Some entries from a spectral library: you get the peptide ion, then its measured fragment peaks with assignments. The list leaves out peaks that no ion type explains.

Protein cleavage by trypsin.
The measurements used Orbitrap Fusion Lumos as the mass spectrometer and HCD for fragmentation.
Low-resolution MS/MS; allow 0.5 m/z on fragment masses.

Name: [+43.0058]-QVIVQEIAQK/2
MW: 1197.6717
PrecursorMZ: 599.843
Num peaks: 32
172.16 79 b1
243.24 4 a2
254.18 9 b2-17
257.19 4 y2-18
258.16 11 y2-17
271.18 71 b2
275.22 8 y2
346.24 27 y3
356.25 5 a3
367.25 12 b3-17
384.25 29 b3
385.18 5 b3 13C
442.32 7 y4-17
459.36 16 y4
483.35 9 b4
583.37 5 a5
588.38 19 y5
589.35 6 y5 13C
698.47 7 y6-18
699.44 19 y6-17
700.34 5 y6-17 13C
716.47 45 y6
717.48 16 y6 13C
740.47 5 b6
815.55 100 y7
816.54 38 y7 13C
825.58 4 a7
911.62 4 y8-17
928.57 69 y8
929.59 34 y8 13C
1027.66 46 y9
1028.64 25 y9 13C
Confidence: probable

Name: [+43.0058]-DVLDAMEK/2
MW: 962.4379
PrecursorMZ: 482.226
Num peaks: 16
159.04 10 b1
240.15 8 b2-18
258.09 33 b2
276.21 18 y2
371.21 6 b3
407.16 10 y3
478.32 27 y4
486.27 6 b4
576.30 6 y5-17
593.32 61 y5
594.34 14 y5 13C
660.43 8 a6
706.44 100 y6
707.42 34 y6 13C
805.48 23 y7
806.37 9 y7 13C
Confidence: probable

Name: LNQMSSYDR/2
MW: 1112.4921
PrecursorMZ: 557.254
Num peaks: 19
175.16 45 y1
211.20 72 b2-17
228.16 21 b2
290.19 15 y2
339.27 19 b3-17
356.24 28 b3
453.33 54 y3
454.29 13 y3 13C
540.29 53 y4
627.36 100 y5
628.33 32 y5 13C
740.39 15 y6-18
758.35 86 y6
759.34 32 y6 13C
824.36 18 b7
886.43 79 y7
887.41 44 y7 13C
1000.46 27 y8
1001.47 14 y8 13C
Confidence: confident

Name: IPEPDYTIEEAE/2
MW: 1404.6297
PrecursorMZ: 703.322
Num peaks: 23
201.09 28 y2-18
219.17 63 y2
312.17 14 a3
330.15 22 y3-18
459.21 25 y4-18
477.13 19 y4
552.30 18 b5
572.25 18 y5-18
590.33 16 y5
715.39 15 b6
798.43 50 b7-18
816.45 69 b7
817.40 27 b7 13C
901.46 22 a8
911.52 29 b8-18
929.45 67 b8
930.49 38 b8 13C
1058.54 100 b9
1059.54 43 b9 13C
1159.59 14 a10
1169.58 13 b10-18
1187.57 66 b10
1188.64 42 b10 13C
Confidence: confident

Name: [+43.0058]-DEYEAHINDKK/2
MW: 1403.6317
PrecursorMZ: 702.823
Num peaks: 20
159.10 35 b1
275.27 85 y2
288.13 51 b2
377.96 26 y6^2
451.17 28 b3
478.09 38 y8^2
504.37 52 y4
559.42 74 y9^2
580.21 27 b4
617.40 55 y5
624.03 100 y10^2
754.50 72 y6
788.46 26 b6
825.48 64 y7
826.45 37 y7 13C
954.57 51 y8
955.49 31 y8 13C
1117.59 37 y9
1118.59 31 y9 13C
1130.45 39 b9
Confidence: probable